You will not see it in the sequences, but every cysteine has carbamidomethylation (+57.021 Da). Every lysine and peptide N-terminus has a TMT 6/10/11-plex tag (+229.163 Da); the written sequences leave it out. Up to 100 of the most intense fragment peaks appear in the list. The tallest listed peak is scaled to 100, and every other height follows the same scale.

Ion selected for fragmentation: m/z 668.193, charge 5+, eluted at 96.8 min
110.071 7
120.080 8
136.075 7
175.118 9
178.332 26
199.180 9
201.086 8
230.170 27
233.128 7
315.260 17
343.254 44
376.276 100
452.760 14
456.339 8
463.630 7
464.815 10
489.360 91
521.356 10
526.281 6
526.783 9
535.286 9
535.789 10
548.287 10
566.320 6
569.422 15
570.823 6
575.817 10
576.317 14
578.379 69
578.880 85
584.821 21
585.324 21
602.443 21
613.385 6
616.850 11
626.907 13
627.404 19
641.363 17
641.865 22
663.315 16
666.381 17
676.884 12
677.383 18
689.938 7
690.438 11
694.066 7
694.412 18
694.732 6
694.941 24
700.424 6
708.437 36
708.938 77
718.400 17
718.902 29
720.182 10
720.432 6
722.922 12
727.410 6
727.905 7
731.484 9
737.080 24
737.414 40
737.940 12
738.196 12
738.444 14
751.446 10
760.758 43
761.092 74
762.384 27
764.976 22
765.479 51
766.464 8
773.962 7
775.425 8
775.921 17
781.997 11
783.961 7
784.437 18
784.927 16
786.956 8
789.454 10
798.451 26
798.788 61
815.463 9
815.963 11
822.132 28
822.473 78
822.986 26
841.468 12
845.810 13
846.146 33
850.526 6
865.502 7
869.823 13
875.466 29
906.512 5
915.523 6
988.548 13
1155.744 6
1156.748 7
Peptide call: SKDDQVTVIGAGVTLHEALAAAELLK (confidence 0.99)
Modifications: only the fixed ones | Formula: C140[13C]12H257N34[15N]3O45 | Matched intensity: 39% | Protein match: Transketolase (TKT, P29401) | Residues: 498-523 | Organism: Homo sapiens | Precursor neutral mass: 3335.929 Da
Assignments: [(110.071, "H immonium"), (230.170, "tag ion"), (376.276, "y1"), (452.760, "b4++"), (489.360, "y2"), (566.320, "b6++"), (602.443, "y3"), (616.850, "b7++"), (666.381, "b8++"), (694.066, "b16+++"), (722.922, "b9++"), (731.484, "y4"), (737.080, "b17+++"), (737.414, "b17+++ iso1"), (760.758, "b18+++"), (761.092, "b18+++ iso1"), (786.956, "b11++"), (798.451, "b19+++"), (798.788, "b19+++ iso1"), (815.463, "b12++"), (815.963, "b12++ iso1"), (822.132, "b20+++"), (822.473, "b20+++ iso1"), (845.810, "b21+++"), (846.146, "b21+++ iso1"), (906.512, "b14-H2O++"), (915.523, "b14++")]
Likely co-fragmented peptide: QLLHSCTVIATNILLVDEIMR (4+, m/z 667.87): y1 175.118, y4 548.287, y5 663.315, y6 762.384, y7 875.466, y8 988.548

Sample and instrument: The sample originates from Homo sapiens. Sample details: material: cultured cells. Proteolysis was carried out with trypsin. The fragmentation method was HCD, and the measurements were made on Orbitrap Fusion Lumos.